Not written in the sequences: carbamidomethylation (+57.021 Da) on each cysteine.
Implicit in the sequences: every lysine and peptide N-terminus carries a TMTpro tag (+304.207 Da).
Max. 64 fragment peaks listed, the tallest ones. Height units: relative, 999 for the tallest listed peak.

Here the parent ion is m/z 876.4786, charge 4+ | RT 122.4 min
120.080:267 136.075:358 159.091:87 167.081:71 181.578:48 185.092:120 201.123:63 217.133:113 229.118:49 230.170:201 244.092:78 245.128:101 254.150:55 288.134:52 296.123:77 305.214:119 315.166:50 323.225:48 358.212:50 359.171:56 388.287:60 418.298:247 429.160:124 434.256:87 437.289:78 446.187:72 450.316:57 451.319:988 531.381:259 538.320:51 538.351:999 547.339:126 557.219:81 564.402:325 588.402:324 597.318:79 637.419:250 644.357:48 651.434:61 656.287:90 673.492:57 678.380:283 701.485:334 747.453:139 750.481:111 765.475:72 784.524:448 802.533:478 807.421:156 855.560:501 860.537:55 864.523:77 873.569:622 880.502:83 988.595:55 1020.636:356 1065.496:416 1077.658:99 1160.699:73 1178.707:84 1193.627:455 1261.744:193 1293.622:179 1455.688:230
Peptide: LLGLTAFGTTSSATVNNPFLPSEDQVSK
Confidence: secure
Runners-up: n/a
Monoisotopic mass: 3501.8852 Da
Backbone bonds with an ion: 15 of 27
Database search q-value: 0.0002
Protein match: Dual E2 ubiquitin-conjugating enzyme/E3 ubiquitin-protein ligase BIRC6 (Birc6, O88738)
Protein positions: 3321-3348
Protein's organism: Mus musculus
Measured neutral mass: 3501.885 Da
Assigned peaks: 120.080 Imm-F; 167.081 PS-H2O internal; 185.092 PS internal; 201.123 TV internal; 217.133 PF-CO internal; 244.092 DQ internal; 245.128 PF internal; 305.214 intact tag; 315.166 TVN internal; 358.212 PFL internal; 359.171 NPF internal; 418.298 b1; 429.160 PSED internal; 451.319 y1; 531.381 b2; 538.351 y2; 557.219 PSEDQ internal; 588.402 b3; 597.318 y8(2+); 637.419 y3; 656.287 PSEDQV internal; 673.492 a4; 701.485 b4; 765.475 y4; 784.524 b5-H2O; 802.533 b5; 855.560 b6-H2O; 873.569 b6; 880.502 y5; 1020.636 b7; 1077.658 b8; 1160.699 b9-H2O; 1178.707 b9; 1193.627 y8; 1261.744 b10-H2O
Looks chimeric with: ELMEGSDLNYYFNWIK, 3+, precursor 877.45. Ions: 547.339 b2; 564.402 y2; 678.380 b3; 750.481 y3; 807.421 b4; 864.523 y4; 1293.622 b9

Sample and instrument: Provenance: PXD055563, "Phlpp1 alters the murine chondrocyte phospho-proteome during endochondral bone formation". The sample material stems from Mus musculus. The sample: material: chondrocytes; extract: total protein (unenriched); fraction: 10. Proteolysis was carried out with trypsin. Run on Orbitrap Fusion Lumos.